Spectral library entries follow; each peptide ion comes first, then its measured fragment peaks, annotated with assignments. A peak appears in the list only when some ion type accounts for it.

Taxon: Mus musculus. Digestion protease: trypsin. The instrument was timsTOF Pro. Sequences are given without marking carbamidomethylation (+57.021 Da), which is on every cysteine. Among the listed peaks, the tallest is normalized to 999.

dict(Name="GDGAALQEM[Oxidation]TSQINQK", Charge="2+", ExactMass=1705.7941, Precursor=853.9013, mz_array=np.array([372.152, 389.216, 457.240, 485.233, 502.293, 613.296, 630.356, 717.387, 742.335, 818.427, 965.474, 1013.449, 1094.518, 1222.577, 1335.671, 1389.682, 1406.715, 1477.714]), intensity_array=np.array([297, 454, 308, 431, 588, 700, 294, 423, 297, 485, 439, 999, 886, 974, 717, 315, 441, 330]), ion=["b5", "y3", "a6", "b6", "y4", "b7", "y5", "y6", "b8", "y7", "y8", "b11-CH4SO", "y9", "y10", "y11", "y12-NH3", "y12", "y13"])
Reliability: very strong

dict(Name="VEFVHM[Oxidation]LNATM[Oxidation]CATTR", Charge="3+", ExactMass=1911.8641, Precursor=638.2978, mz_array=np.array([377.210, 448.252, 529.256, 608.282, 691.321, 755.319, 792.365, 856.366, 927.397, 986.486, 1057.511, 1140.539, 1438.633, 1620.758, 1666.748, 1684.764, 1813.809]), intensity_array=np.array([211, 299, 229, 999, 223, 624, 204, 504, 231, 340, 112, 149, 187, 249, 228, 858, 284]), ion=["y3", "y4", "b9^2", "y5", "y6-CH4SO", "y6", "y7-CH4SO", "y7", "y8", "b8", "b9", "b10-H2O", "y12", "y14-CH4SO", "y14-H2O", "y14", "y15"])
Reliability: very strong

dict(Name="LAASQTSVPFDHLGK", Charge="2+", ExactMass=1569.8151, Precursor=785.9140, mz_array=np.array([317.218, 454.274, 471.264, 569.309, 572.304, 610.298, 685.333, 740.397, 758.405, 776.905, 777.411, 813.425, 912.493, 999.532, 1100.577, 1210.645, 1228.626, 1297.638, 1315.656, 1386.721, 1570.827]), intensity_array=np.array([19, 41, 17, 29, 31, 45, 32, 94, 47, 37, 108, 387, 69, 105, 79, 40, 58, 44, 110, 122, 999]), ion=["y3", "y4", "b5", "y5", "b6", "internal PFDHL", "y13-NH3^2", "b8-H2O", "b8", "p-H2O^2", "p-NH3^2", "y7", "y8", "y9", "y10", "y11-H2O", "y11", "y12-H2O", "y12", "y13", "p"])
Reliability: very strong